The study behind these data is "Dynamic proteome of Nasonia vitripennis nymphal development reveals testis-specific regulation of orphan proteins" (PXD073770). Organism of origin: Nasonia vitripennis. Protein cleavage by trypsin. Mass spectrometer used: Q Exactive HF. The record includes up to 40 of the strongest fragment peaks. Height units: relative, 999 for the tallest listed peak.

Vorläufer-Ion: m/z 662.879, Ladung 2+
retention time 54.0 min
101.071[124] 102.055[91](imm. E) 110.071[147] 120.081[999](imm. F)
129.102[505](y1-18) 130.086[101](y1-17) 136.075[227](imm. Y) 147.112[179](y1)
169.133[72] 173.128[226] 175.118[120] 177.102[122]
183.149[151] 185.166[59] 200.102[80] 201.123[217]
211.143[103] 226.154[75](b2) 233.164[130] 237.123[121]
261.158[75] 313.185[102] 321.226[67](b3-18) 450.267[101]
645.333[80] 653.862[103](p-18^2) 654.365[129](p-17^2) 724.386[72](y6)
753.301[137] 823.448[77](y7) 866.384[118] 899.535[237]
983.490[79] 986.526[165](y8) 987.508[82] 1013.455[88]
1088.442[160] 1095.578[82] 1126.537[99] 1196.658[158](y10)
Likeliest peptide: KPLYVLTESFK (high)
PTMs: none
Calculated mass: 1323.7438 Da
Backbone bonds with an ion: 6 of 10
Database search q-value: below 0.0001
Species: Nasonia vitripennis
Precursor neutral mass: 1323.743 Da
Residues whose order the peaks leave open: L6-F10